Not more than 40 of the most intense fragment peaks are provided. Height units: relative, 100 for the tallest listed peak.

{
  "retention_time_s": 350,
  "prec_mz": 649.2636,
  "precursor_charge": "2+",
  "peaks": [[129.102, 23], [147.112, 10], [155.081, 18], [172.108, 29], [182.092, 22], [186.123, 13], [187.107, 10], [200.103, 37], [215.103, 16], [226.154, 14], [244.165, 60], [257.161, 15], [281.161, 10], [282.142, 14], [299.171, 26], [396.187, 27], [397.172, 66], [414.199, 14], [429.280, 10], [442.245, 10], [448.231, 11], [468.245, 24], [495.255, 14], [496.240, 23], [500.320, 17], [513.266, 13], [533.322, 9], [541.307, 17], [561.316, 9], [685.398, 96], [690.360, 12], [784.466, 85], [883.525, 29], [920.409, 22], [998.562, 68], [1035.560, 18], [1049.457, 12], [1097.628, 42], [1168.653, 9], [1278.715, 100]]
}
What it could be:
1. RYQIEDDEDD - 90%
PTMs: none; Monoisotopic mass: 1296.5106 Da; Precursor error: +1.6 ppm; Intensity explained: 7%
Peak assignments:
b3 448.231
b4 561.316
b5 690.360
b7 920.409
b8 1049.457
a4 533.322

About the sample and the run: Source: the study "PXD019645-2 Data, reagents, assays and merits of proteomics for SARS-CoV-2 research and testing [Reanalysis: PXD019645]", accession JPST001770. Enzyme: trypsin. Acquisition was done on Orbitrap Fusion Lumos.